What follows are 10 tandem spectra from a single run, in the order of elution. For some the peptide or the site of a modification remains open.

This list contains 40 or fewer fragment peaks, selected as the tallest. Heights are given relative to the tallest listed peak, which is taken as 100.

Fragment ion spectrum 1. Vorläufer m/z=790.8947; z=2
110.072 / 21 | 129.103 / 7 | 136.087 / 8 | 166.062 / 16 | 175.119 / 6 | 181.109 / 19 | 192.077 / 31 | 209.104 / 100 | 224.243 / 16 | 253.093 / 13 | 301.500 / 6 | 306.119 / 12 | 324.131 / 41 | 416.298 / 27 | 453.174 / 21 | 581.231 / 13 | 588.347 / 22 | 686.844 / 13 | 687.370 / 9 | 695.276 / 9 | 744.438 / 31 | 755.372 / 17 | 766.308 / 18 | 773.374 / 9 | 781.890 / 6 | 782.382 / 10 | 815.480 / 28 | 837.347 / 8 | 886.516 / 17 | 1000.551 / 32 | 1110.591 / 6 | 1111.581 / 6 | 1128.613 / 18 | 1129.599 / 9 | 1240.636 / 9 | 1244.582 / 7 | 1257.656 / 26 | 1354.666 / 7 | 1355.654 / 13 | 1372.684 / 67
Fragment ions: none made
Likeliest peptide: unassigned

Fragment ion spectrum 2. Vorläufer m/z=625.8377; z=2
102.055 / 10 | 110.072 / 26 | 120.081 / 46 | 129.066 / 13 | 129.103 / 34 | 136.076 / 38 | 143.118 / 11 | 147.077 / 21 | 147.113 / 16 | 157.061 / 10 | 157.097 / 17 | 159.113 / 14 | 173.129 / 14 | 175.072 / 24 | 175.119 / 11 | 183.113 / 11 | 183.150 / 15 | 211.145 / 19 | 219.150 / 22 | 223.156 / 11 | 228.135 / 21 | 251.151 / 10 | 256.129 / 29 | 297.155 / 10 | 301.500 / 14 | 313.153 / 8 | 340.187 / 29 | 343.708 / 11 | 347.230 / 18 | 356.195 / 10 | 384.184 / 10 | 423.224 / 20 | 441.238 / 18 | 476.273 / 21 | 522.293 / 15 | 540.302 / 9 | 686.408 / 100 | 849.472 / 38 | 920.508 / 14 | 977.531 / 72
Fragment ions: none made
Likeliest peptide: unidentified

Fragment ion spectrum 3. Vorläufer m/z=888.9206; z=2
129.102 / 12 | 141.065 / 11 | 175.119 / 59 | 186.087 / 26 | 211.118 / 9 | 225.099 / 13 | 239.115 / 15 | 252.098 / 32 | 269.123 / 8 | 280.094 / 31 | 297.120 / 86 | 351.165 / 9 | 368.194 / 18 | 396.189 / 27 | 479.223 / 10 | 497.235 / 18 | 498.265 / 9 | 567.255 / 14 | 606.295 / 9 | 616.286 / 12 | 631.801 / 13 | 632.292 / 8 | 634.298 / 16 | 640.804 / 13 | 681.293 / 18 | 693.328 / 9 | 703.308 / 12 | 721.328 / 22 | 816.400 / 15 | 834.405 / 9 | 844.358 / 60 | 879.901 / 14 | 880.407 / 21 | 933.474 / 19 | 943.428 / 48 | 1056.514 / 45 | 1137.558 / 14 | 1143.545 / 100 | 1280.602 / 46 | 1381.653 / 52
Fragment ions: none made
Likeliest peptide: not identified

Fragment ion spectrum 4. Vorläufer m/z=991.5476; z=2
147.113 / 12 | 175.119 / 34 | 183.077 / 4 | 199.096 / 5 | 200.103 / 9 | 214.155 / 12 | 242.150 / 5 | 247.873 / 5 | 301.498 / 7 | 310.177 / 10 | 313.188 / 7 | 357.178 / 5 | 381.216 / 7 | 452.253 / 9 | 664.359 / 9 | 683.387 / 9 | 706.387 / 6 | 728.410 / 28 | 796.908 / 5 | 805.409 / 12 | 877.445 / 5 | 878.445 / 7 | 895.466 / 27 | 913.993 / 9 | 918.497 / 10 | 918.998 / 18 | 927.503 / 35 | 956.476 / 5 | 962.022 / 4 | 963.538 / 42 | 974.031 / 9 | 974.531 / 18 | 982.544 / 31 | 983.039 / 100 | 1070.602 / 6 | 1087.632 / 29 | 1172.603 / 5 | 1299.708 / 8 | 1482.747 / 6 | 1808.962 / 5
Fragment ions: 147.113 is y1 +K; 1087.632 is y9; 1299.708 is y11 +PD; 728.410 is y12++ +R; 242.150 is b2 +QI; 313.188 is b3 +A; 683.387 is b6 +VDR; 895.466 is b8 +PD; 805.409 is b14++; 918.497 is b16++ +IL; 1070.602 is y9-NH3; 918.998 is y16-NH3++; 878.445 is b8-NH3; 214.155 is a2; 982.544 is parent-H2O++; 983.039 is parent-NH3++
Likeliest peptide: QIAVDRPDMQGRLEILK (highly likely, 95%)
Monoisotopic mass: 1981.0779 Da
Cleavages seen: 7 of 16
Source protein: ATP-dependent zinc metalloprotease FtsH (ftsH, A0ABY6I9C2)
Taxon: Streptomyces peucetius

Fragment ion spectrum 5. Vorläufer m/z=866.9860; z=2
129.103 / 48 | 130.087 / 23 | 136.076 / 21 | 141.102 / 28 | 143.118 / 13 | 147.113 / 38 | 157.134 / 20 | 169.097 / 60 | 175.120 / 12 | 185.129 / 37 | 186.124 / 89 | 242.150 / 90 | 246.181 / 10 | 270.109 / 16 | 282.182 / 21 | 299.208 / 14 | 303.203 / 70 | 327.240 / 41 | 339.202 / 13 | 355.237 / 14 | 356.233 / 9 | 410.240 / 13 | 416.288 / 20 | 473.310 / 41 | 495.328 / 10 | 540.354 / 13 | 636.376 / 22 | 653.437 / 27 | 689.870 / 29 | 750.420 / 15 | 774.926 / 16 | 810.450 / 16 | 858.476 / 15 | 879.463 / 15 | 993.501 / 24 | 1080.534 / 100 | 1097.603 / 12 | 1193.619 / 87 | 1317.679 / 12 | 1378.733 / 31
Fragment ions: none made
Likeliest peptide: not identified

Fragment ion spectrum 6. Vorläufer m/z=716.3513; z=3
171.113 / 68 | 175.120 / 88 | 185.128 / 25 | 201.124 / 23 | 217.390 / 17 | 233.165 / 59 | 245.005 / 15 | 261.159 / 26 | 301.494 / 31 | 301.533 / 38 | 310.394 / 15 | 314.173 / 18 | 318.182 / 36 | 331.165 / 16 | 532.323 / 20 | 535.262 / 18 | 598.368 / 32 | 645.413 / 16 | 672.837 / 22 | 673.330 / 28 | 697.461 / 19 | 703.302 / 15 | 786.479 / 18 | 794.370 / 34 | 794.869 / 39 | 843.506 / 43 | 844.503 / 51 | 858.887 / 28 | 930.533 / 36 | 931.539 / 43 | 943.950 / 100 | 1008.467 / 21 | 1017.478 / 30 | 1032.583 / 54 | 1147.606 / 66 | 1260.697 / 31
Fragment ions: 175.120 is y1 +R; 672.837 is y11++; 794.370 is y13++ +NE; 858.887 is y14++ +E; 943.950 is y16++ +GL; 1017.478 is y17++ +F; 261.159 is b2 +IF; 318.182 is b3 +G; 1008.467 is y8-NH3; 233.165 is a2; 794.869 is y13++ 13C
Likeliest peptide: IFGLENEYGVTC[Carbamidomethyl]TFRGQR (highly likely, 90%)
Monoisotopic mass: 2146.0266 Da
Cleavages seen: 7 of 17
Source protein: Pup--protein ligase (pafA, A0ABY6I4L8)
Taxon: Streptomyces peucetius

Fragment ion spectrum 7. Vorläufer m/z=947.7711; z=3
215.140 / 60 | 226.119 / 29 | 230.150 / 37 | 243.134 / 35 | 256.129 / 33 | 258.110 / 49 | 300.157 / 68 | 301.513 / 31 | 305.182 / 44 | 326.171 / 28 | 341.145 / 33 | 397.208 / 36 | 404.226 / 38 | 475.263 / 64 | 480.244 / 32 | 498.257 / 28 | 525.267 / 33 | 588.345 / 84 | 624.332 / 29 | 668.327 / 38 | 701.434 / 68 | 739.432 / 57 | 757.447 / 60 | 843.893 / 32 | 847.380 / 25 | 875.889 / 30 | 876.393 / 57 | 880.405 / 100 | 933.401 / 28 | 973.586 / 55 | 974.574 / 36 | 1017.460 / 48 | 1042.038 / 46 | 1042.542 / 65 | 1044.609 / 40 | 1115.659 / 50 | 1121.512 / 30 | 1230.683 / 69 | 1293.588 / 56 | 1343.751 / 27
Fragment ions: none made
Likeliest peptide: not identified

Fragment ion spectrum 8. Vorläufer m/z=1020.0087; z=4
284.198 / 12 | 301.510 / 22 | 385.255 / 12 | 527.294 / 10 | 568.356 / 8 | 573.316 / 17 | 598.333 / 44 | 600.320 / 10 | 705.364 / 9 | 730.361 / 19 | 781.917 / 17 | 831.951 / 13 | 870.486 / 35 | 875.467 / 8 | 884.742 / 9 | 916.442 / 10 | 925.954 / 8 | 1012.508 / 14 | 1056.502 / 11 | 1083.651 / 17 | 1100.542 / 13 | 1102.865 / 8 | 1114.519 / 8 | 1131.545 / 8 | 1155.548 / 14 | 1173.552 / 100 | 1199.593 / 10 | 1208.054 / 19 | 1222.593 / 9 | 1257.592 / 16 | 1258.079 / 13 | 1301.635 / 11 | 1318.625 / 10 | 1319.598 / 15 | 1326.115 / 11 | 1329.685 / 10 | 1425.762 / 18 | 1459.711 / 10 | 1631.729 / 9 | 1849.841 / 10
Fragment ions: none made
Likeliest peptide: no peptide assigned

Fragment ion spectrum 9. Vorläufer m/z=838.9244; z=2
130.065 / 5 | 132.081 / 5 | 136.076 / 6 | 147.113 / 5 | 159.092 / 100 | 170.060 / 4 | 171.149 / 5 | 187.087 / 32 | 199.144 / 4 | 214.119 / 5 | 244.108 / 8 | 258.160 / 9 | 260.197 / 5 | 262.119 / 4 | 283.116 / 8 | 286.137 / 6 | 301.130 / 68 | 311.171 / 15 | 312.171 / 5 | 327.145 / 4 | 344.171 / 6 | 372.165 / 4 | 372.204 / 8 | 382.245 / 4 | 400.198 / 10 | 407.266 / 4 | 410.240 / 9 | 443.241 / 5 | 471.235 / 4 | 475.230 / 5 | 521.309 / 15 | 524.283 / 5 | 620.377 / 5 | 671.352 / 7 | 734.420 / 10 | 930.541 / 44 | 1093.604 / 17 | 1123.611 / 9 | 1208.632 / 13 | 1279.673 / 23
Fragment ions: none made
Likeliest peptide: no reliable match

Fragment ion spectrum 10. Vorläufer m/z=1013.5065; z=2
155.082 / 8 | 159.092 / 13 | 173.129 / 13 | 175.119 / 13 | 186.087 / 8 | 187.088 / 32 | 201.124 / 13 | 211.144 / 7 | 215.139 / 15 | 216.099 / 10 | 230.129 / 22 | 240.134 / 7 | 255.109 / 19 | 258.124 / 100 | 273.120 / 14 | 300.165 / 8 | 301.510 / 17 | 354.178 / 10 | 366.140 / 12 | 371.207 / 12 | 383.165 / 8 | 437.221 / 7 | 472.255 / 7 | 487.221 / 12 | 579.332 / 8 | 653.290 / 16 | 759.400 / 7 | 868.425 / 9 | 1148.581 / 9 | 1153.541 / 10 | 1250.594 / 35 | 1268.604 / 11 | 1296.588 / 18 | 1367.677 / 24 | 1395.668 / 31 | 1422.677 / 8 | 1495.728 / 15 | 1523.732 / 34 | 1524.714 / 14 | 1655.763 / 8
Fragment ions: none made
Likeliest peptide: not identified

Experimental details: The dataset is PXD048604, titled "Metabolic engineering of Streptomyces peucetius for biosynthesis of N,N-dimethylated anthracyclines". The sample comes from Streptomyces peucetius subsp. caesius. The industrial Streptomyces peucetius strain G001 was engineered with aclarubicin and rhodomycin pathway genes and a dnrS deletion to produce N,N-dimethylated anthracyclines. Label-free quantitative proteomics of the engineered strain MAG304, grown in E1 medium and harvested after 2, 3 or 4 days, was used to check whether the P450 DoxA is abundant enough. Proteolysis was carried out with trypsin. Setup: Q Exactive HF, HCD.